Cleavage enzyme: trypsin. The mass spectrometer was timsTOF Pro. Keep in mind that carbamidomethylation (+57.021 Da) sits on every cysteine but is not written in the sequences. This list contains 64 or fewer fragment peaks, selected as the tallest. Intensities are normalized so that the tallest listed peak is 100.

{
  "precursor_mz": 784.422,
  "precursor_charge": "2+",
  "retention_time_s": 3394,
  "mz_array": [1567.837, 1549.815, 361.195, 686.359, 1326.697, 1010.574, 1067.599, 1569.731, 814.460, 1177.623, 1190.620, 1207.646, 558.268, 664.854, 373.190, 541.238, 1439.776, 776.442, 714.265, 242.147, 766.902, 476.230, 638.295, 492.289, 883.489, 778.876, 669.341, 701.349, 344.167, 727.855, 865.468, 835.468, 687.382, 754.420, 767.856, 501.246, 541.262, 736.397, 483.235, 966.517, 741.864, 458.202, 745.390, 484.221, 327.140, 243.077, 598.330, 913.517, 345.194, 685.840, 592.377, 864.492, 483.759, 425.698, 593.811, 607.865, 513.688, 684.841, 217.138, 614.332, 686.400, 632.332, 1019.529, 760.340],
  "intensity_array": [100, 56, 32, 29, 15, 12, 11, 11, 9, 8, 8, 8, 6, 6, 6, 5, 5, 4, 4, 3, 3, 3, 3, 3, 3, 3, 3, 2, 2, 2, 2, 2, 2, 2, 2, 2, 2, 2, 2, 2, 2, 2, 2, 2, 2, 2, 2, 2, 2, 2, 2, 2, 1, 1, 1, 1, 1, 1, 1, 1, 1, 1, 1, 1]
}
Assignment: QLMQGPVKPLDWR
Assignment confidence: very high, 99%
Mods: none
Theoretical neutral mass: 1566.8341 Da
Intensity explained: 65%
Bond coverage: 10 of 12
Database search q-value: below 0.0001
Residues whose order the peaks leave open: P9-L10, W12-R13
Fragment annotation: 1567.837 precursor | 361.195 y2 | 686.359 y5 | 1326.697 y11 | 1010.574 y8 | 1067.599 y9 | 814.460 y6 | 1190.620 b11-NH3 | 1207.646 b11 | 558.268 b5 | 373.190 b3 | 541.238 b5-NH3 | 1439.776 y12 | 242.147 b2 | 476.230 y3 | 638.295 b6-NH3 | 669.341 y5-NH3 | 344.167 y2-NH3 | 865.468 b8-NH3 | 501.246 b4 | 483.235 b4-H2O | 484.221 b4-NH3 | 598.330 y10++ | 913.517 y7 | 345.194 a3